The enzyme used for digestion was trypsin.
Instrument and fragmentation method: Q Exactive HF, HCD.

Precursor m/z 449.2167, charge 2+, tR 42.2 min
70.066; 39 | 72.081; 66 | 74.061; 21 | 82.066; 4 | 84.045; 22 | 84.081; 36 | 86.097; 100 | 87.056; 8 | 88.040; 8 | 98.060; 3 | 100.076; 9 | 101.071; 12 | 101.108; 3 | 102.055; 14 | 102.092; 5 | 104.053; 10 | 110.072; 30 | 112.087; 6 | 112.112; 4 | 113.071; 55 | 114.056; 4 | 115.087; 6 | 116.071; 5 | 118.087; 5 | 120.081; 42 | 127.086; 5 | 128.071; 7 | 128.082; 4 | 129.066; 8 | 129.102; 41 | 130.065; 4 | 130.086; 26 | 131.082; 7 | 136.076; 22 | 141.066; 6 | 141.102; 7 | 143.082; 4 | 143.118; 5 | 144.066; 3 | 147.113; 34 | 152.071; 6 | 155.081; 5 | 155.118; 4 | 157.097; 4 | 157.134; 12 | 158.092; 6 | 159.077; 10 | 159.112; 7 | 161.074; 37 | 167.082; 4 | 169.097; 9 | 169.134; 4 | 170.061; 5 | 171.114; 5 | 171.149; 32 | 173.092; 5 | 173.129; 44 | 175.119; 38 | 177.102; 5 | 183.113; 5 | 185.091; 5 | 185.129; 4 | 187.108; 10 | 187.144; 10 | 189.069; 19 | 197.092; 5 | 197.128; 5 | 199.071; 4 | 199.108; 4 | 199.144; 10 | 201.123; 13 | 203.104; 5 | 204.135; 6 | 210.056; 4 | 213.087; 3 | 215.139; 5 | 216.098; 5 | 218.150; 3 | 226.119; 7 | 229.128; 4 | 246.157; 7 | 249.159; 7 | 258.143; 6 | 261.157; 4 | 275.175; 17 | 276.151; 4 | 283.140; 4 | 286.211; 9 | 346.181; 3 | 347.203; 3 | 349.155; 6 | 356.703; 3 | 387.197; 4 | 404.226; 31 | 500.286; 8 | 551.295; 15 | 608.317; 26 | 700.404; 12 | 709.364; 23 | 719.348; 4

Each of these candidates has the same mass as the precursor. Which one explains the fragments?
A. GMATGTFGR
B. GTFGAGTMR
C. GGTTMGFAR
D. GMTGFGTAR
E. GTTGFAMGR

Answer: D
Matched ions (b and y): 3 for A, 2 for B, 3 for C, 9 for D and 2 for E.

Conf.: 99%
Annotated peaks: imm. F = 120.08 | y(1) = 175.12 | a(2) = 161.07 | y(4) = 404.23 | y(6) = 608.32 | y(7) = 709.36 | imm. T = 74.06 | b(2) = 189.07 | y(5) = 551.30 | imm. M = 104.05 | y(2) = 246.16 | y(1)-17 = 158.09 | imm. R-17 = 112.09 | y(5)^2 = 276.15 | y(2)-17 = 229.13 | y(4)-17 = 387.20 | y(3) = 347.20 | y(7)-18^2 = 346.18